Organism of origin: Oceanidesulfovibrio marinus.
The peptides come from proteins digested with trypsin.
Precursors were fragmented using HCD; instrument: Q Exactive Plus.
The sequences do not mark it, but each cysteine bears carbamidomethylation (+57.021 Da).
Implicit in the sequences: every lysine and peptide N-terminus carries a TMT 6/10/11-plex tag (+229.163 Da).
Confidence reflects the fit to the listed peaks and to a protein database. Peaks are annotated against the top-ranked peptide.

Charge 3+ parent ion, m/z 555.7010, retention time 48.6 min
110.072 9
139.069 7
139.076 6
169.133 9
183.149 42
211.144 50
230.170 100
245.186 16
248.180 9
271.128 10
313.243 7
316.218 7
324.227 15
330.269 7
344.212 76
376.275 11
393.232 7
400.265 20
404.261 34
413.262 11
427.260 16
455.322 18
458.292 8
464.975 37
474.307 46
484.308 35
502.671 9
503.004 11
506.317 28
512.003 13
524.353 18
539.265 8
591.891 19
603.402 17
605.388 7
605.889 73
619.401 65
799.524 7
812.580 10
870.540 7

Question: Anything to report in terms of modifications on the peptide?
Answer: No, none to report.

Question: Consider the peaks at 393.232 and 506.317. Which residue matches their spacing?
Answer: The spacing comes out at 113.085. That corresponds to leucine or isoleucine (L/I), residue mass 113.084.

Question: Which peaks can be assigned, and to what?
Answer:
m/z 110.072: immonium H
m/z 230.170: tag ion
m/z 245.186: y2
m/z 324.227: internal-LLP
m/z 393.232: b1
m/z 427.260: b5++
m/z 455.322: y4
m/z 506.317: b2
m/z 605.889: b6++
m/z 619.401: b3
m/z 812.580: y5

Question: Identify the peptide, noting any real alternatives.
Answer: YLLPHKPIIL, probability 0.99

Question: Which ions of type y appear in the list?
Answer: y2, y4 and y5.

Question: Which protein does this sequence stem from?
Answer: Glycerol-3-phosphate dehydrogenase [NAD(P)+] (gpsA, A0ABX6NHU0), residues 92 to 101.

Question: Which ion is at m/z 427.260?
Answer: The peak at m/z 427.260 is assigned to b5++, which represents the first 5 residues (YLLPH), charge 2+.